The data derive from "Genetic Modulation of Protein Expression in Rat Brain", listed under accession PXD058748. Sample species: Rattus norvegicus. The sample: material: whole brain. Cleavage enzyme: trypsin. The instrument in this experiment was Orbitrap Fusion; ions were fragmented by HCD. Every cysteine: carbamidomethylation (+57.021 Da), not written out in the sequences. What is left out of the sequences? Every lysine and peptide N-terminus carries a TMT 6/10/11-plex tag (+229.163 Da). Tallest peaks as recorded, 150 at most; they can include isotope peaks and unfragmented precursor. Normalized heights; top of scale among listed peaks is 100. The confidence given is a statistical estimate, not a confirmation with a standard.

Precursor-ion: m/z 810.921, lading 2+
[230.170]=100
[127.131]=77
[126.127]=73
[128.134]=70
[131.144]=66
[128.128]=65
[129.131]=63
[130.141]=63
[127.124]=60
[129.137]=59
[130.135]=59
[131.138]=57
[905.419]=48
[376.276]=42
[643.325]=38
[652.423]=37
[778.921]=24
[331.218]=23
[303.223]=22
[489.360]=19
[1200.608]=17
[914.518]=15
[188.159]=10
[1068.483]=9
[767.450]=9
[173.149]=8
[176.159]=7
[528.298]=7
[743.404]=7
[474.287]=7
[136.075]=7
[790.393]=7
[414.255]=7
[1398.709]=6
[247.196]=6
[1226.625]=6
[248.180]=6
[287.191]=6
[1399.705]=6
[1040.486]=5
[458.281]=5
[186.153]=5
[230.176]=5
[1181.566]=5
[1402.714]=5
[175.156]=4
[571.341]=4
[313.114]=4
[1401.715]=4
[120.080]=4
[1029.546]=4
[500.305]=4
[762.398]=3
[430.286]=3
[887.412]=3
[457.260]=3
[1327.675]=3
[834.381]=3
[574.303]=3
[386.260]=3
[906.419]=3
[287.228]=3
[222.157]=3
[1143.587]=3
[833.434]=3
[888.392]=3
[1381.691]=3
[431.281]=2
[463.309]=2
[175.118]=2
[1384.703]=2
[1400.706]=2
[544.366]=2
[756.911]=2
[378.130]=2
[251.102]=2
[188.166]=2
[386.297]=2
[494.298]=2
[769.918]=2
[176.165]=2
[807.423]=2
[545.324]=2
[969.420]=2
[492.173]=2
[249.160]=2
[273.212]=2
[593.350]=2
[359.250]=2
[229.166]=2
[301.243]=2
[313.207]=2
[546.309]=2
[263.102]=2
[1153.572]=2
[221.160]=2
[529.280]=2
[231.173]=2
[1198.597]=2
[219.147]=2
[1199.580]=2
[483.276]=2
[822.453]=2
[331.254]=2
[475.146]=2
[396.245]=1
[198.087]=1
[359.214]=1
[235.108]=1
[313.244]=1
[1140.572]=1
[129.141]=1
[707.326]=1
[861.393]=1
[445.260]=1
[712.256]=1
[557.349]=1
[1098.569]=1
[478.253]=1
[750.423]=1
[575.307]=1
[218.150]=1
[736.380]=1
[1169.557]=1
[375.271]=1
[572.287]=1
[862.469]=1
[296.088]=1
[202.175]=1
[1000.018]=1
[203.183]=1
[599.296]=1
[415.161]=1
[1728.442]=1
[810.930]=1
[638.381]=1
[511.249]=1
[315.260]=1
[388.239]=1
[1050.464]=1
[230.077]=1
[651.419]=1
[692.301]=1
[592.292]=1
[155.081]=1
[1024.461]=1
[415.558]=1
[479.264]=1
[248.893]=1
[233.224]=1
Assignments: 376.276 y1 | 489.360 y2 | 652.423 y3 | 767.450 y4 | 914.518 y5 | 1029.546 y6 | 1143.587 y7 | 331.218 b1 | 478.253 b2 | 592.292 b3 | 707.326 b4 | 969.420 b6 | 359.250 y1-NH3 | 750.423 y4-NH3 | 1226.625 y8-CH4SO | 414.255 b2-CH4SO | 528.298 b3-CH4SO | 643.325 b4-CH4SO | 790.393 b5-CH4SO | 905.419 b6-CH4SO | 1068.483 b7-CH4SO | 1181.566 b8-CH4SO | 303.223 a1 | 778.921 p-CH4SO²⁺ | 378.130 DFD internal | 492.173 NDFD internal | 120.080 Imm-F | 136.075 Imm-Y | 230.170 intact tag | 126.127 tag reporter | 127.124 tag reporter | 127.131 tag reporter | 128.128 tag reporter | 128.134 tag reporter | 129.131 tag reporter | 129.137 tag reporter | 129.141 tag reporter | 130.135 tag reporter | 130.141 tag reporter | 131.138 tag reporter | 131.144 tag reporter | 231.173 intact tag iso1 | 906.419 b6-CH4SO iso1
Proposed sequence: TM(ox)NDFDYLK, almost certain
Calculated monoisotopic mass: 1619.8271 Da; Intensity explained: 80%; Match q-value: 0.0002; Observed mass: 1619.827 Da; Stretches of unproven order: none